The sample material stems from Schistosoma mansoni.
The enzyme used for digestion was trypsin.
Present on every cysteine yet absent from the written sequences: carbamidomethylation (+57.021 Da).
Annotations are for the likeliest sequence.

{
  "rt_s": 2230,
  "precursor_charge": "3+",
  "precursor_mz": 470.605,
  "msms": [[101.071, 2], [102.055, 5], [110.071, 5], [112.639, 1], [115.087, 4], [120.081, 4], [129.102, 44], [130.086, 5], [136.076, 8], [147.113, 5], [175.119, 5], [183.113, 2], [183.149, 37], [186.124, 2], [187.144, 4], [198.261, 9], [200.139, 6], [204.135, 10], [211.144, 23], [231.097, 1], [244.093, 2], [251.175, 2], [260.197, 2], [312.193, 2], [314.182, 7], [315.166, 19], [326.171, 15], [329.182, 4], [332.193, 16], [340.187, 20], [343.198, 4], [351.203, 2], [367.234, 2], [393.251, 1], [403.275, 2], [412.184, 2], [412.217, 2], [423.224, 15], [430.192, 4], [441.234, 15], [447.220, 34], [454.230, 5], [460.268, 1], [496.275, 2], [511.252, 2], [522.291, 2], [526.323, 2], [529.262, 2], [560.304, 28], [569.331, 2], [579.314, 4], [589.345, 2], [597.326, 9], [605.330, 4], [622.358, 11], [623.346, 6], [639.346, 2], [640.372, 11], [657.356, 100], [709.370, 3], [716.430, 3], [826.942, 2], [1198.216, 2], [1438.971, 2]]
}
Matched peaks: y1 (147.113); y2 (204.135); y3 (332.193); y4 (447.220); y5 (560.304); y6 (657.356); y6²⁺ (329.182); b2 (200.139); b6 (640.372); y1-H2O (129.102); y1-NH3 (130.086); y2-H2O (186.124); y3-H2O (314.182); y3-NH3 (315.166); y4-NH3 (430.192); y6-H2O (639.346); y11-NH3²⁺ (597.326); b2-NH3 (183.113); b4-NH3 (393.251); b5-NH3 (522.291); b6-H2O (622.358); b6-NH3 (623.346); internal-PL-CO (183.149); internal-PL (211.144); internal-ET (231.097); internal-DQ (244.093); internal-TLP (312.193); internal-PID (326.171); internal-PLE (340.187); internal-PLET (441.234); internal-PIDQ (454.230); internal-PIDQG (511.252); imm(Q) (101.071); imm(E) (102.055)
Leading candidate: AKPLETLPIDQGK 0.99
Elemental formula: C63H108N16O20
Calculated monoisotopic mass: 1408.7926 Da
Share of listed intensity explained: 82%
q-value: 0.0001
Protein: Sulfide:quinone oxidoreductase, mitochondrial (A0A3Q0KGN3)
Precursor neutral mass: 1408.793 Da